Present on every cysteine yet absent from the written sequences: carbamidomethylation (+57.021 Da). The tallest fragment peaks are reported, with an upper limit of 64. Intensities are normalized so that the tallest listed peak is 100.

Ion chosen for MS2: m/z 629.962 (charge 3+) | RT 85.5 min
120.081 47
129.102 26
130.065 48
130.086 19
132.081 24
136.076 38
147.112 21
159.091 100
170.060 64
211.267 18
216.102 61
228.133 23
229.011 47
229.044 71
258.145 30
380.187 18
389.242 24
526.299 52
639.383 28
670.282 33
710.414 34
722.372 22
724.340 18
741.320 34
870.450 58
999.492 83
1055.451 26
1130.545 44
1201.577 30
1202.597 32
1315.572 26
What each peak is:
- y1-H2O, 129.102
- y1-NH3, 130.086
- y1, 147.112
- imm(W), 159.091
- int. LN, 228.133
- y2-H2O, 258.145
- y3, 389.242
- y4, 526.299
- y5, 639.383
- b6-NH3, 670.282
- y6, 710.414
- b7-NH3, 741.320
- y7, 870.450
- y8, 999.492
- y9, 1130.545
- y10, 1201.577
Peptide matches:
* WESGLNAMECALHLEK	99%
Modified residues: only the fixed ones | Molecular formula: C81H126N22O26S2 | Bonds covered: 9 of 15 | Cleavage: one end was not made by the enzyme | Order taken from the database: W1-N6, L14-E15

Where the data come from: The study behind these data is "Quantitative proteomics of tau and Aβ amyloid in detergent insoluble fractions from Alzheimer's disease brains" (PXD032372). The origin of the sample is Homo sapiens. Experimental condition: material: frontal cortex; clinical group: Alzheimer's disease. The peptides come from proteins digested with trypsin. Spectra were recorded on Orbitrap Eclipse using HCD fragmentation.